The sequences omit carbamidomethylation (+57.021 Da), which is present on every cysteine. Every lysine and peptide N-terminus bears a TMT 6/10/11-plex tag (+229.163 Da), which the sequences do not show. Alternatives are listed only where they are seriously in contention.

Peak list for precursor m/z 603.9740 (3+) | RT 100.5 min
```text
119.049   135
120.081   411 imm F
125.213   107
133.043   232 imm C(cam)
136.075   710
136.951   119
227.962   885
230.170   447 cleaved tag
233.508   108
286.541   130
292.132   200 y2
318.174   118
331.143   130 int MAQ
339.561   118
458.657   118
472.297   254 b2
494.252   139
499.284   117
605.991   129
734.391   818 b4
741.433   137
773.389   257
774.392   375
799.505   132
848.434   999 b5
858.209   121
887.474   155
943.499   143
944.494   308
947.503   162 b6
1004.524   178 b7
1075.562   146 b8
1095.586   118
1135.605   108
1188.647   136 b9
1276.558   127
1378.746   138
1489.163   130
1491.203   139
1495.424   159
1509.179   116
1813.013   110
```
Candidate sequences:
- IEFDNVGALMAQCL	99%
Modifications: only the fixed ones | Formula: C76[13C]4H129N18[15N]O24S2 | Bonds covered: 8 of 13 | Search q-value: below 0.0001 | Protein match: Eukaryotic translation initiation factor 3 subunit K (eIF3k, Q9W2D9) | Species: Drosophila melanogaster | Precursor neutral mass: 1808.900 Da | Order not fixed by the main ion series: I1-E2, F3-D4, M10-Q12, C13-L14

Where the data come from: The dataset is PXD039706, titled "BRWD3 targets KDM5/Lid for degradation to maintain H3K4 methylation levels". This one is from Drosophila melanogaster. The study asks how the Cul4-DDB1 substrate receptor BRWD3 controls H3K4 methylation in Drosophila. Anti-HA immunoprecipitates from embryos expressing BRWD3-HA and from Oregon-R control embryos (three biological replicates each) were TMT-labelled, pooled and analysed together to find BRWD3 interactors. Recorded for this sample: material: embryos; time: 18-24 h after egg laying; extract: anti-HA immunoprecipitation; mixed conditions: BRWD3-HA IP and Oregon-R control IP, 3 replicates each. The proteins were cleaved with trypsin. Mass spectrometer: Orbitrap Fusion. Fragmentation method: HCD.